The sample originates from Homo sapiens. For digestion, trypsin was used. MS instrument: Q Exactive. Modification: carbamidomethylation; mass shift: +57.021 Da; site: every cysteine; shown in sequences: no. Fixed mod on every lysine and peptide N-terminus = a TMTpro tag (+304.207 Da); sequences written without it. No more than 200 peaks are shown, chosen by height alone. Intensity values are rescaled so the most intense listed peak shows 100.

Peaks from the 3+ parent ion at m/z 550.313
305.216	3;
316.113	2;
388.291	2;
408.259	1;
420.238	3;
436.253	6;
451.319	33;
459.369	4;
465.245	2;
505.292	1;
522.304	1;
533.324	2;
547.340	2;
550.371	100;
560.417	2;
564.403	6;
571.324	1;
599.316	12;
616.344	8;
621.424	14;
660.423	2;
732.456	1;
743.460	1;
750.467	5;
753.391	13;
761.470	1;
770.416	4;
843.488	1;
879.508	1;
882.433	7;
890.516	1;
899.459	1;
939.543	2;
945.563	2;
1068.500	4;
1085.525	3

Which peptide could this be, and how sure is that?
1) CYLASEGLK [0.99]

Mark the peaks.
tag ion (305.22), y1 (451.32), b1 (465.25), y2 (564.40), y3 (621.42), y4-H2O (732.46), y4 (750.47), b5 (899.46), b7 (1085.53)

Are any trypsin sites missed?
Missed cleavages: none.

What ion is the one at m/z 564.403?
mz=564.403; ion=y2; description=the last 2 residues (LK), charge 1+